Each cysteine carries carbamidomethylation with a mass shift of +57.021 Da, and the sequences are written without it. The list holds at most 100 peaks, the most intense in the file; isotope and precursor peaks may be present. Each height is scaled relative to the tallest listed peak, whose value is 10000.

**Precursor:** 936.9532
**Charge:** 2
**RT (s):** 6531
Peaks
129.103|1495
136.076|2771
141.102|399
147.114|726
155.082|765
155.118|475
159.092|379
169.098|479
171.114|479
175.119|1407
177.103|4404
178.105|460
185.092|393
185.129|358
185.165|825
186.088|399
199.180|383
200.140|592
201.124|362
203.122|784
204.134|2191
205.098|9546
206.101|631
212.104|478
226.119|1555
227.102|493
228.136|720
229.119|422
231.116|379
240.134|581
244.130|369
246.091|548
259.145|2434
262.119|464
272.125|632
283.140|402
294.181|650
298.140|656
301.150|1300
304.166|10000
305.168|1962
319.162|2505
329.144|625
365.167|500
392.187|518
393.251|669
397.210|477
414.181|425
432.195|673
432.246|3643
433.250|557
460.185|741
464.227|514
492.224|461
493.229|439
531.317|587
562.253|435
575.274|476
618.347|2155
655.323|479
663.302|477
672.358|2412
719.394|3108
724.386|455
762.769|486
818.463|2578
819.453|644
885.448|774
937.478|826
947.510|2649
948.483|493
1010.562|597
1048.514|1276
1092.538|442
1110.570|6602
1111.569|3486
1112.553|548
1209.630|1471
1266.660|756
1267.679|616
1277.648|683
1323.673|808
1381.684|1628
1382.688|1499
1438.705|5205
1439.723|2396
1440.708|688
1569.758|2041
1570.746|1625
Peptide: GFVMGDGVYEVTSVLDGK [0.99]
PTMs: none
Share of listed intensity explained: 67%
Source protein: Probable branched-chain-amino-acid aminotransferase (Pden_0798, A1B066)
Order not fixed by the main ion series: G1-F2
Interpreted peaks:
304.166,b3
205.098,b2
1110.570,y10
1438.705,y14
177.103,a2
432.246,y4
1111.569,y10 iso1
719.394,y7
136.076,Imm-Y
947.510,y9
818.463,y8
319.162,y3
204.134,y2
618.347,y6
1569.758,y15
305.168,b3 iso1
1381.684,y13
1382.688,y13 iso1
129.103,y1-H2O
1209.630,y11
301.150,y3-H2O
203.122,VM-CO internal
1266.660,y12
147.114,y1
272.125,DGV internal
206.101,b2 iso1
329.144,GDGV internal
531.317,y5
433.250,y4 iso1
492.224,b5
178.105,a2 iso1
493.229,YEVT internal
229.119,EV internal
231.116,VM internal
201.124,VT internal

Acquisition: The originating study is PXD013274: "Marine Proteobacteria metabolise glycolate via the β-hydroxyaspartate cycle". The biological material was derived from Paracoccus denitrificans PD1222. Conditions of this sample: strain: PD1222; material: cells; time: mid-exponential phase; extract: SDS lysate, tryptic peptides (SP3). Digestion of the proteins employed trypsin. MS instrument: Q Exactive.